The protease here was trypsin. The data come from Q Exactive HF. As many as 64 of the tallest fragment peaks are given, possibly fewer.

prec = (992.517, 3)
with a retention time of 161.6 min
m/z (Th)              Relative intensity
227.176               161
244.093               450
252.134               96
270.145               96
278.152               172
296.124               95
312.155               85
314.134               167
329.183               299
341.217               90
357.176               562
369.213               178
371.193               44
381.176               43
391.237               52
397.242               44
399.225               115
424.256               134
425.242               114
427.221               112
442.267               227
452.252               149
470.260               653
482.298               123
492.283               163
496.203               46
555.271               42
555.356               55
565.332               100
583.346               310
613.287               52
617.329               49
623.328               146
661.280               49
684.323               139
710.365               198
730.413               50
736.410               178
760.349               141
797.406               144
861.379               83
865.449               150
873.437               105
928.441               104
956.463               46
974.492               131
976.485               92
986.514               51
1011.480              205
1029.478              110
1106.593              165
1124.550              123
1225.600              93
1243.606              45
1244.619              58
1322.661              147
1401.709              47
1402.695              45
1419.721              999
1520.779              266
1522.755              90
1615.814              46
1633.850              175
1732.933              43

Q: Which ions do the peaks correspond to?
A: 278.152 -> y2+ | 391.237 -> y3+ | 492.283 -> y4+ | 623.328 -> y5+ | 736.410 -> y6+ | 865.449 -> y7+ | 1106.593 -> y9+ | 1322.661 -> y11+ | 1419.721 -> y12+ | 710.365 -> y12++ | 1520.779 -> y13+ | 1633.850 -> y14+ | 1732.933 -> y15+ | 244.093 -> b3+ | 357.176 -> b4+ | 470.260 -> b5+ | 583.346 -> b6+ | 730.413 -> b7+ | 974.492 -> b9+ | 1243.606 -> b12+ | 976.485 -> y8-NH3+ | 1401.709 -> y12-H2O+ | 1402.695 -> y12-NH3+ | 452.252 -> b5-H2O+ | 565.332 -> b6-H2O+ | 956.463 -> b9-H2O+ | 1225.600 -> b12-H2O+ | 329.183 -> a4+ | 442.267 -> a5+ | 986.514 -> parent-H2O+++ | 227.176 -> internal IL | 252.134 -> internal PTA-H2O | 270.145 -> internal PTA | 296.124 -> internal PSE-H2O | 314.134 -> internal PSE | 369.213 -> internal PTAV | 371.193 -> internal EIQ | 399.225 -> internal LTPS | 427.221 -> internal PSEI | 482.298 -> internal PTAVL | 684.323 -> internal PSEIQE | 1244.619 -> b12+ 13C

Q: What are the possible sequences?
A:
1) GADILIFDEPTAVLTPSEIQELMTIMK	99%